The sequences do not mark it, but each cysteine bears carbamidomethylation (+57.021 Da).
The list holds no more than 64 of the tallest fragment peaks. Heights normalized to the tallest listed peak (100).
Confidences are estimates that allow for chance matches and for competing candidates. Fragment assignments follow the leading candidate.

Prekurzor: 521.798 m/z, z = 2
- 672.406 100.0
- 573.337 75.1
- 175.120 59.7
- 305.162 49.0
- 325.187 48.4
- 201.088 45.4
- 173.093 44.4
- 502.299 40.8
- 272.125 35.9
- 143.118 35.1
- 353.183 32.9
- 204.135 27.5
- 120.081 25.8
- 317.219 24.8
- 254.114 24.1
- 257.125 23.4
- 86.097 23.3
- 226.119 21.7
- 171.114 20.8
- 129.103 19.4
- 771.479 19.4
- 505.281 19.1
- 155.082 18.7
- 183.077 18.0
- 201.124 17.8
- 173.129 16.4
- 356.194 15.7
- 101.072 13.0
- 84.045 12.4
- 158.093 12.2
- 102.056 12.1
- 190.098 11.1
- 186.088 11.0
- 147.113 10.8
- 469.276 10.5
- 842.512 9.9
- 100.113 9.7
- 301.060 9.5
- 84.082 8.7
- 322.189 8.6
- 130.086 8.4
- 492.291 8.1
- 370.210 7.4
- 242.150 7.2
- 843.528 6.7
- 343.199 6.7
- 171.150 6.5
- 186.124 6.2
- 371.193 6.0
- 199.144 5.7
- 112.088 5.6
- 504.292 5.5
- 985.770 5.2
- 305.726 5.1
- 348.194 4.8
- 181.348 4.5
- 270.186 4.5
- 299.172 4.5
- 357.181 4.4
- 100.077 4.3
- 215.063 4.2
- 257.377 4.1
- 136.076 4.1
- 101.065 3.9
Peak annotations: imm E-H2O (84.045), imm K-NH3 (84.082), imm L/I (86.097), imm Q (101.072), a1 (102.056), y1-H2O (129.103), y1-NH3 (130.086), int. AV-CO (143.118), y1 (147.113), int. GQ-CO (158.093), int. AV (171.114), int. VV-CO (171.150), a2 (173.093), b2-H2O (183.077), int. GQ (186.088), y2-H2O (186.124), int. VV (199.144), b2 (201.088), y2 (204.135), int. QI (242.150), b3-H2O (254.114), int. AGQ (257.125), b3 (272.125), int. GQI (299.172), y3 (317.219), a4 (343.199), b4-H2O (353.183), int. VAGQ (356.194), int. AGQI (370.210), b4 (371.193), y5 (502.299), y6 (573.337), y7 (672.406), y8 (771.479), y9 (842.512)
Likeliest peptide: EAAVVAGQIGK (0.99)
Modified residues: none
Formula: C45H79N13O15
Calculated monoisotopic mass: 1041.5819 Da
Matched intensity: 66%
Organism: Gibberella zeae
Order taken from the database: E1-A2, G7-Q8

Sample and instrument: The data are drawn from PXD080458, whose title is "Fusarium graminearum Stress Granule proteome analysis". The biological source of the sample is Fusarium graminearum. Digestion of the proteins employed trypsin. The data come from Q Exactive.